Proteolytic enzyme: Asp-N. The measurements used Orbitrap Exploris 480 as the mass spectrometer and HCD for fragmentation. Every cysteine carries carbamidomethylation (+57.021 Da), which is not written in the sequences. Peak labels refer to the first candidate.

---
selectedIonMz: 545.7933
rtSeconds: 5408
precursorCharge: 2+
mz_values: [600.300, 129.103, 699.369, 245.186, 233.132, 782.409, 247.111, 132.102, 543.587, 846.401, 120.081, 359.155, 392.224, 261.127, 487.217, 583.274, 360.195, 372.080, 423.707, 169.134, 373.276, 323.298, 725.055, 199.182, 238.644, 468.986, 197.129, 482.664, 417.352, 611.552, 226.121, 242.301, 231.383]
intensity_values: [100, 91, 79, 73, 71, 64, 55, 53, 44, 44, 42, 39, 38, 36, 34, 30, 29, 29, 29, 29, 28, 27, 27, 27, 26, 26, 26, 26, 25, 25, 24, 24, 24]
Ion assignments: 132.10: y1 | 245.19: y2 | 392.22: y3 | 359.16: b3 | 487.22: b4 | 600.30: b5 | 699.37: b6 | 846.40: b7 | 423.71: b7++ | 226.12: b2-H2O | 583.27: b5-NH3 | 782.41: b7-CH4SO | 233.13: M(ox)L-CO internal | 247.11: VM(ox) internal | 261.13: M(ox)L internal | 360.20: LVM(ox) internal
Possible peptides:
- DKDQLVM(ox)LL (0.98)
Modified residues: oxidation on M7; Formula: C47H83N11O16S; Mass error: -1.8 ppm; Share of listed intensity explained: 59%; Bonds covered: 6 of 8; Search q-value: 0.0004; Stretches of unproven order: D1-D3